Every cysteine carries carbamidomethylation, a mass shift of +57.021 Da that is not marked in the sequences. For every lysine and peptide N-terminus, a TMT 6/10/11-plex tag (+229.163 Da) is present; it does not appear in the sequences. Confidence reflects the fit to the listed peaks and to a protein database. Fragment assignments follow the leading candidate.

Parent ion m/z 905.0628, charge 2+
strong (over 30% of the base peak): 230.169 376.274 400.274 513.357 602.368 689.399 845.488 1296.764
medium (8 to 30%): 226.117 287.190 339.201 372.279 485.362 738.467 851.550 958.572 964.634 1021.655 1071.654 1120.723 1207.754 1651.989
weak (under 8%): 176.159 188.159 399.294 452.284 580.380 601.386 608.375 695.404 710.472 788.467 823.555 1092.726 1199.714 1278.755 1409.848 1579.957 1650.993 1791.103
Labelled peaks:
ion	m/z
internal PQ	226.117
whole tag	230.169
b1	287.190
internal LPQ	339.201
a2	372.279
y1	376.274
b2	400.274
internal LLPQ	452.284
a3	485.362
b3	513.357
y3	602.368
internal PQLLGV	608.375
y4	689.399
a5	710.472
b5	738.467
y5	788.467
a6	823.555
y6	845.488
b6	851.550
y7	958.572
b7	964.634
b8	1021.655
y8	1071.654
a9	1092.726
b9	1120.723
y9	1199.714
b10	1207.754
y10-H2O	1278.755
y10	1296.764
y11	1409.848
Peptide: GLLPQLLGVSPEK - 99%
Chemical formula: C78[13C]8H147N17[15N]2O22; Calculated monoisotopic mass: 1808.1177 Da; Mass error: -3.7 ppm; Matched intensity: 93%; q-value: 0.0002; Organism: Nematostella vectensis; Measured neutral mass: 1808.111 Da

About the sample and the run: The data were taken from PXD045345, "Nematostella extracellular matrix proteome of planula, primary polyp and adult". Organism(s): Nematostella vectensis. Sample conditions: material: decellularized mesoglea (extracellular matrix). Digested with trypsin. Spectra from Q Exactive.